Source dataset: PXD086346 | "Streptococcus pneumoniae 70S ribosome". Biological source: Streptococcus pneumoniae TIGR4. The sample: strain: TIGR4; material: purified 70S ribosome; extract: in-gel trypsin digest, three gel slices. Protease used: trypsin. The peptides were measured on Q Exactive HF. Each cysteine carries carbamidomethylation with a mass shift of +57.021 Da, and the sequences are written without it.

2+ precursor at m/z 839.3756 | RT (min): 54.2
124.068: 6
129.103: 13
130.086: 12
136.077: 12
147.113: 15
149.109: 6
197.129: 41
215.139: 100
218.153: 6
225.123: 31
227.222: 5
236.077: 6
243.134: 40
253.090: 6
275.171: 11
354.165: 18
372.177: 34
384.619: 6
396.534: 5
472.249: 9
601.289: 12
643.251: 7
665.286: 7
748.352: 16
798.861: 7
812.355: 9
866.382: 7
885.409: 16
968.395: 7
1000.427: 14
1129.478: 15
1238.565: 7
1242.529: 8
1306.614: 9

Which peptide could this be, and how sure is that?
EIELEDHFENM(ox)GAK, 0.99

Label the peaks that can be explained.
y(1) +K 147.113; y(2) +A 218.153; y(3) +G 275.171; y(6) +ENM(ox) 665.286; y(7) +F 812.355; b(2) +EI 243.134; b(3) +E 372.177; b(7) 866.382; y(1)-H2O 129.103; y(1)-NH3 130.086; y(5)-CH4SO 472.249; b(2)-H2O 225.123; b(3)-H2O 354.165; a(2) 215.139

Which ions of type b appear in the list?
b2, b3 and b7.

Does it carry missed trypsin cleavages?
Count: 0.